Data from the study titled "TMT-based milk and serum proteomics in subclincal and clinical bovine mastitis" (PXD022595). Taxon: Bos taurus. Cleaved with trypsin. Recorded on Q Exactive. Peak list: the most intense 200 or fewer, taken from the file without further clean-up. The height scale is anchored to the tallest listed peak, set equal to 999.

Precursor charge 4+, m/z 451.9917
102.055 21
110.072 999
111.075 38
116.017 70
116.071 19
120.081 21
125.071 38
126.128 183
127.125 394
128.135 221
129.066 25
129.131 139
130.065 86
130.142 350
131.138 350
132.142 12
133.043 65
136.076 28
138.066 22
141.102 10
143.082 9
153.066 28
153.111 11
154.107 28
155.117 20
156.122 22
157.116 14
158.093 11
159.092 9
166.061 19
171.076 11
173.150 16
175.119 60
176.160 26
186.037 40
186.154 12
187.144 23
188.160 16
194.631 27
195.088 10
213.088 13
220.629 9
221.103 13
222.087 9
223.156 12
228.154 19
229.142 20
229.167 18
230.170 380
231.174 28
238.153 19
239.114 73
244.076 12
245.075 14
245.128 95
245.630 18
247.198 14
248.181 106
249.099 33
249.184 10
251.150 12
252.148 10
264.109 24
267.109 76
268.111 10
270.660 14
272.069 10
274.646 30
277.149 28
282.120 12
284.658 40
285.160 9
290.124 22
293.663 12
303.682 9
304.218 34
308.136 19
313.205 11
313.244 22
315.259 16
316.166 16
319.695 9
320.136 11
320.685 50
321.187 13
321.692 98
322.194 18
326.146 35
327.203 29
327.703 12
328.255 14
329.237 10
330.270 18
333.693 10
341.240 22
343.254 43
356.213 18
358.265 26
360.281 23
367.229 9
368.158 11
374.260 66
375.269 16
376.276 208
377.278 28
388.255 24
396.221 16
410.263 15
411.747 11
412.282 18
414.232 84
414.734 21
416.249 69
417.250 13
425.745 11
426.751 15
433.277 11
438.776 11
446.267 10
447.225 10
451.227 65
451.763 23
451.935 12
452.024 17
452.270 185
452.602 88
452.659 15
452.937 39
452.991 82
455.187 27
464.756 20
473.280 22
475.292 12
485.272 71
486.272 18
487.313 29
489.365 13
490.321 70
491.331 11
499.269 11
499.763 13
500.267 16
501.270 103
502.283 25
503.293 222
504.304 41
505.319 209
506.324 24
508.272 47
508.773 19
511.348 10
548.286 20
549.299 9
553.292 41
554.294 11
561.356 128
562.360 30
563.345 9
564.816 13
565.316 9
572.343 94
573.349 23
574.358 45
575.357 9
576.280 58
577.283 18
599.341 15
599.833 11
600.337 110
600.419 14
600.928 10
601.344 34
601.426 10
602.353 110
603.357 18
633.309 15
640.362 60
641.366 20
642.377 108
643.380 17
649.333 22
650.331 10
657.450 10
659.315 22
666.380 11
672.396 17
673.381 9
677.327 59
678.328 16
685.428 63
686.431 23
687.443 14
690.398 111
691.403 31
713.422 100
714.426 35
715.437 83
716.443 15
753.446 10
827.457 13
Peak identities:
y1 376.276
y2 490.321
y3 561.356
y4 690.398
y5 827.457
y5^2+ 414.232
y6^2+ 464.756
y7^2+ 508.272
y8^2+ 564.816
b1 416.249
b2 576.280
b3 677.327
y1-H2O 358.265
y7-H2O^2+ 499.269
y7-NH3^2+ 499.763
b3-H2O 659.315
a1 388.255
a2 548.286
a3 649.333
int STH-H2O 308.136
int STH 326.146
int THE 368.158
int STHE 455.187
Imm-E 102.055
Imm-H 110.072
Imm-C(cam) 133.043
Imm-W 159.092
cleaved tag 230.170
tag reporter 126.128
tag reporter 127.125
tag reporter 128.135
tag reporter 129.131
tag reporter 130.142
tag reporter 131.138
Imm-H isotope 111.075
tag reporter isotope 132.142
cleaved tag isotope 231.174
y1 isotope 377.278
y5^2+ isotope 414.734
b1 isotope 417.250
y7-NH3^2+ isotope 500.267
y7^2+ isotope 508.773
y3 isotope 562.360
y8^2+ isotope 565.316
b2 isotope 577.283
a3 isotope 650.331
b3 isotope 678.328
y4 isotope 691.403
Interpretation: [TMT6plex]-WC[Carbamidomethyl]TISTHEANK[TMT6plex] (confident, 99%)
Mods: a TMT 6/10/11-plex tag on the N-terminus, carbamidomethylation on C2 and a TMT 6/10/11-plex tag on K11
Chemical formula: C73[13C]8H127N19[15N]2O23S
Monoisotopic mass: 1803.9343 Da
Matched intensity: 49%
Backbone bonds with an ion: 10 of 10
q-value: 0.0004
Measured neutral mass: 1803.938 Da
Residues whose order the peaks leave open: none